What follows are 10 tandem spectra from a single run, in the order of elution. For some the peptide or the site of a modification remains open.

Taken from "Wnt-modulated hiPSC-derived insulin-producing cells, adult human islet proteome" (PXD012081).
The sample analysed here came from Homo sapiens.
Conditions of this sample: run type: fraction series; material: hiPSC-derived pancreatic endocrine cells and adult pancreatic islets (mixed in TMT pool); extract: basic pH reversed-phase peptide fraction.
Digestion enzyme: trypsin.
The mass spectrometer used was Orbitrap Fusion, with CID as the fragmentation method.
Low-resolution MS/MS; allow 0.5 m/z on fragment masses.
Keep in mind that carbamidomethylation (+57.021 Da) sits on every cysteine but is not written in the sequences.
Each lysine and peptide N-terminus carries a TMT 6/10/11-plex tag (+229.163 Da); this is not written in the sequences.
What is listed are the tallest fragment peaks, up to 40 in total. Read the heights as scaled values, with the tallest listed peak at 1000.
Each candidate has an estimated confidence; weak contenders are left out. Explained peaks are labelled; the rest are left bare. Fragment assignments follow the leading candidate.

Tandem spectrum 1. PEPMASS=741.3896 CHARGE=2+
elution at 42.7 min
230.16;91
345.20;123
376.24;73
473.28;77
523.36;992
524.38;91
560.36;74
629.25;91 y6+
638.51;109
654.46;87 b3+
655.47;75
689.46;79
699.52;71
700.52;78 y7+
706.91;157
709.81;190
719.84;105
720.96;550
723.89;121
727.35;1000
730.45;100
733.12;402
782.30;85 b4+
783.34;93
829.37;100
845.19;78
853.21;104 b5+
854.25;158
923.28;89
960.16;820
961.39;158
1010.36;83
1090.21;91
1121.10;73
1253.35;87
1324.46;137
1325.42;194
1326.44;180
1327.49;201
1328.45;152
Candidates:
1. YNFQAPATNAR	probable, 90%
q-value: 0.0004 | Source protein: Contactin-associated protein-like 2 (CNTNAP2, Q9UHC6) | Residues: 1017-1027

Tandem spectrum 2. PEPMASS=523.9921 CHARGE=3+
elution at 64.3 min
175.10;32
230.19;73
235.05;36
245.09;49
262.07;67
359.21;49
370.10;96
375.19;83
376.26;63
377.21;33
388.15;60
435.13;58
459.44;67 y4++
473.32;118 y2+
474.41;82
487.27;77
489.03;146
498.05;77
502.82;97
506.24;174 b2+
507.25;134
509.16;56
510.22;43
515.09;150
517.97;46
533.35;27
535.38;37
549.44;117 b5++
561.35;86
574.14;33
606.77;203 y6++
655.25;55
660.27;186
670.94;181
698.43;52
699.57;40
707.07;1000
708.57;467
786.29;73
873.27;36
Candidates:
1. EFFSKPK	probable, 90%
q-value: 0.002 | Source protein: Protein arginine N-methyltransferase 2 (PRMT2, P55345) | Residues: 283-289

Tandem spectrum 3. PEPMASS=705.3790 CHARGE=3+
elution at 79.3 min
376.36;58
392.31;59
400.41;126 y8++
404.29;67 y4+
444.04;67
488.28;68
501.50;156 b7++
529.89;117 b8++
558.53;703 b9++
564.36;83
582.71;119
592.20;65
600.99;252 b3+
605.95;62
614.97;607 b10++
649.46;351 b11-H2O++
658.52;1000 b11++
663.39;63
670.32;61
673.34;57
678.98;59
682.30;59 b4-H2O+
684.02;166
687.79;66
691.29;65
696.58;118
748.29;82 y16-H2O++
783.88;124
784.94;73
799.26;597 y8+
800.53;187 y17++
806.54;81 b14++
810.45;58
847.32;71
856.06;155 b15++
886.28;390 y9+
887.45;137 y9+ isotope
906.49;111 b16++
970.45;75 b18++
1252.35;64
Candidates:
1. HFSVTAEGGLSPAQVTGAR	confident, 99%
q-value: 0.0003 | Source protein: Sarcoplasmic/endoplasmic reticulum calcium ATPase 3 (ATP2A3, Q93084) | Residues: 15-33

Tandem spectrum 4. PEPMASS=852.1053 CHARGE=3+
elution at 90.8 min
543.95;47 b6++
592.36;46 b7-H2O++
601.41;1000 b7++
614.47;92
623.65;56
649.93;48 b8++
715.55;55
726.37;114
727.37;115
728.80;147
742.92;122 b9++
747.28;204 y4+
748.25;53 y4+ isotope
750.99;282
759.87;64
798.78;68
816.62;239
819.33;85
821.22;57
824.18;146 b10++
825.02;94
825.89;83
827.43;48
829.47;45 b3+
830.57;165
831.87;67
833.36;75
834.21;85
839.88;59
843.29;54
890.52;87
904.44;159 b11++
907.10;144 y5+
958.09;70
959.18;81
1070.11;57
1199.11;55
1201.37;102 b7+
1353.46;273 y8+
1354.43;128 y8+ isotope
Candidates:
1. EKLGAEDPWYCPNCK	confident, 99%
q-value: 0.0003 | Source protein: Ubiquitin carboxyl-terminal hydrolase 15 (USP15, Q9Y4E8) | Residues: 799-813

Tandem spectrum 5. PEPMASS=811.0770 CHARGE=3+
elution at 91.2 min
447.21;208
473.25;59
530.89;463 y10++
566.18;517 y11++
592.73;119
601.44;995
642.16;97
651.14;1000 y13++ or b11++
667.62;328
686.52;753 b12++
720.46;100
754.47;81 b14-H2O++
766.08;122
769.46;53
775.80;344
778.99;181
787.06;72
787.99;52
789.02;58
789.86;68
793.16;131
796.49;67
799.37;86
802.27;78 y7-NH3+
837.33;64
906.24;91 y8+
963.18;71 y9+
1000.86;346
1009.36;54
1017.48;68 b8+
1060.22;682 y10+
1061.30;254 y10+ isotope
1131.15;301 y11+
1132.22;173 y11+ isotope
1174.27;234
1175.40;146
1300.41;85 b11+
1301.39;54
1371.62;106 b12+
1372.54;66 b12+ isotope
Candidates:
1. SISSSNPDLAVAPGSVDDEVSR	probable, 90%
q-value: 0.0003 | Source protein: Dedicator of cytokinesis protein 6 (DOCK6, Q96HP0) | Residues: 880-901

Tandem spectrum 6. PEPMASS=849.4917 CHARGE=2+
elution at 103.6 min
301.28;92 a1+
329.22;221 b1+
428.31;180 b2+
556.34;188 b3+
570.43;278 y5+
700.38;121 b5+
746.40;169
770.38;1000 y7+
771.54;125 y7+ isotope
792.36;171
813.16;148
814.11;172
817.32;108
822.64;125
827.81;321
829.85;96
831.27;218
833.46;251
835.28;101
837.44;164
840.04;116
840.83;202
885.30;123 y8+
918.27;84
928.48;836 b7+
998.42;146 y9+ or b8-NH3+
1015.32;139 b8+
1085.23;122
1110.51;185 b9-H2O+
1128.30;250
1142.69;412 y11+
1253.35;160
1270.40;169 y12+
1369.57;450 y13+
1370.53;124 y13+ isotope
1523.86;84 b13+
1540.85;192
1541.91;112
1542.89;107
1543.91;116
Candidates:
1. VVQGSLDSLPQAVR	confident, 99%
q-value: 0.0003 | Source protein: Phosphoenolpyruvate carboxykinase, cytosolic [GTP] (PCK1, P35558) | Residues: 15-28

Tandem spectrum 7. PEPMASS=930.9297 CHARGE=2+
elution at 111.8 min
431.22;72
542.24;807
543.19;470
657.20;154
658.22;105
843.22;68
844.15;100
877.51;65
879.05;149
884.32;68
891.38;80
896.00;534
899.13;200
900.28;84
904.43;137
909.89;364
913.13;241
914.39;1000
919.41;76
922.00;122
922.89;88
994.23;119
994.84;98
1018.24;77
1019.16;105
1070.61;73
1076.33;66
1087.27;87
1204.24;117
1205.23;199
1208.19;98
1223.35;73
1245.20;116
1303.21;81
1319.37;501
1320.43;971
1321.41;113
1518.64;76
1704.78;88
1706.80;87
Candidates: none found

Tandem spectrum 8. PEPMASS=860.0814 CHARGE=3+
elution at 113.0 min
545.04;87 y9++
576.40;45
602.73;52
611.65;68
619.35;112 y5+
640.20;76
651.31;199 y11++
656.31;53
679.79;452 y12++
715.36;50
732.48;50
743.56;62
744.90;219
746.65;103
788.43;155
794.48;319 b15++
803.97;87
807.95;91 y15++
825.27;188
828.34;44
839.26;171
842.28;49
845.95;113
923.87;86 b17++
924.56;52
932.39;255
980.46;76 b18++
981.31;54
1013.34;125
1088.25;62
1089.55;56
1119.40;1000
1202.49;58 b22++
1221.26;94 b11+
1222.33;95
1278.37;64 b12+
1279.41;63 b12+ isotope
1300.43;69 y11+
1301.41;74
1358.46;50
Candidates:
1. AFAGTGTEEGAGPDPQMLSEEVR	probable, 90%
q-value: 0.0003 | Source protein: Apolipoprotein A-V (APOA5, Q6Q788) | Residues: 260-282

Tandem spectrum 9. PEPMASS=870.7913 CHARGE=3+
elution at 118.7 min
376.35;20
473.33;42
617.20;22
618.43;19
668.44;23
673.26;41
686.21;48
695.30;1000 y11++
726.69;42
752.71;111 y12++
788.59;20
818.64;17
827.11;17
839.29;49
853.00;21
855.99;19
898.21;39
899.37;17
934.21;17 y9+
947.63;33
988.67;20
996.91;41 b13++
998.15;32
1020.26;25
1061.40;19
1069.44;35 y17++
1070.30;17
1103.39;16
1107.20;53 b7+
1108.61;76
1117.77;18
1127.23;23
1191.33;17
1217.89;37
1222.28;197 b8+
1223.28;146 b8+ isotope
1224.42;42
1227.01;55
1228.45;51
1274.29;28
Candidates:
1. QDVSWFDDPKNTTGALTTR	confident, 99%
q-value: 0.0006 | Source protein: ATP-dependent translocase ABCB1 (ABCB1, P08183) | Residues: 799-817

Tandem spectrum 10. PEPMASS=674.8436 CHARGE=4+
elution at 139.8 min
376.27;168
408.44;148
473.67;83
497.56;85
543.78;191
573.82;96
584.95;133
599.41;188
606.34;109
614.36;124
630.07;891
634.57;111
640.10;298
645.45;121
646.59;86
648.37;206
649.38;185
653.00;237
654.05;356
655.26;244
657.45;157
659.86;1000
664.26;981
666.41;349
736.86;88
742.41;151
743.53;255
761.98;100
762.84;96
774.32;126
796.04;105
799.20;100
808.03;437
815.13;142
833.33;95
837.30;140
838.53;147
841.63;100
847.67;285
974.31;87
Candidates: none found